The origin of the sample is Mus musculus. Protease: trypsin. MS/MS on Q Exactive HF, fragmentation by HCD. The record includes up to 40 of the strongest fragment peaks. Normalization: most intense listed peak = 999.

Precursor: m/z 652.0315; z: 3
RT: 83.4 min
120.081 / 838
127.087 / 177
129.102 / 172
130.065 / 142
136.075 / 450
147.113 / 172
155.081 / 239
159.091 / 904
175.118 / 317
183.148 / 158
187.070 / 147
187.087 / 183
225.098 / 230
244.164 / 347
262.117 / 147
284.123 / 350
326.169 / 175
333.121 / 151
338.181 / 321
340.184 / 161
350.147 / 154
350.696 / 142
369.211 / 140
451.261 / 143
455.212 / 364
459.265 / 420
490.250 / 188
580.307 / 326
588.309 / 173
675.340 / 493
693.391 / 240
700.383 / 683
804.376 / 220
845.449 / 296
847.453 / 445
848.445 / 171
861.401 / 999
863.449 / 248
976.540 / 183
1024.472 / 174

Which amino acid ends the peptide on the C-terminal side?
Lysine, written K.

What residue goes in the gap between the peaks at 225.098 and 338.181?
They sit 113.083 apart, and that matches leucine or isoleucine (L/I) (residue mass 113.084).

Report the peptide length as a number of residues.
17 residues long.

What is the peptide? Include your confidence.
SHILELTSIIFPIDEVK
Assignment confidence: 0.99
Runners-up: none in contention

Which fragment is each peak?
Imm-F at 120.081, y(1)-H2O at 129.102, y(1) at 147.113, b(2) at 225.098, int(PID) at 326.169, b(3) at 338.181, y(6)^2 at 350.696, b(4) at 451.261, int(PIDE) at 455.212, y(4) at 490.250, b(5) at 580.307, b(6) at 693.391, y(6) at 700.383, y(7) at 847.453, b(9)-H2O at 976.540

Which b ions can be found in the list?
b2, b3, b4, b5 and b6.

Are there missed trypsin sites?
No missed sites.

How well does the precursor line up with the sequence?
Against the calculated m/z of 652.0347, the error is -4.9 ppm.

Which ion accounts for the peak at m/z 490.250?
Peak m/z 490.250 -> y(4): the last 4 residues (DEVK), charge 1+.